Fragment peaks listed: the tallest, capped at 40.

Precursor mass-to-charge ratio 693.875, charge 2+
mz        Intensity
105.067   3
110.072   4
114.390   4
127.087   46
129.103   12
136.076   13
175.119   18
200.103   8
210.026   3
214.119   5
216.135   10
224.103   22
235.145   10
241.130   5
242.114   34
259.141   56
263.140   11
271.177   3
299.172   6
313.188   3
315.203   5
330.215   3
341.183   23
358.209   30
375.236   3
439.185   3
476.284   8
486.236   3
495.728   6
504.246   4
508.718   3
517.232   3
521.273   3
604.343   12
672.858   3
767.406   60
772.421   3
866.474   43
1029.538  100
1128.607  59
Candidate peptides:
* SK[+43.0058]VYVYQTTVR (85%)
Theoretical neutral mass: 1385.7303 Da
Protein: Putative Peroxiredoxin OsmC (NITINOP_0649, A0A0S4KR12)
Protein positions: 5-15
Protein's organism: Candidatus Nitrospira
Neutral mass: 1385.735 Da
Stretches of unproven order: S1-K2, T9-V10
Peaks accounted for: 136.08 = imm. Y, 175.12 = y1, 235.15 = int(VY-CO), 241.13 = b2-H2O, 242.11 = b2-NH3, 259.14 = b2, 263.14 = int(VY), 271.18 = int(K[+43.0058]V), 330.22 = a3, 341.18 = b3-NH3, 358.21 = b3, 375.24 = y3, 476.28 = y4, 504.25 = b4-NH3, 521.27 = b4, 604.34 = y5, 767.41 = y6, 866.47 = y7, 1029.54 = y8, 1128.61 = y9

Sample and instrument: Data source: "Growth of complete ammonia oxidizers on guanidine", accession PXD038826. Derived from Candidatus Nitrospira inopinata. Protease used: trypsin. Spectra were acquired by HCD fragmentation; the instrument was Q Exactive HF.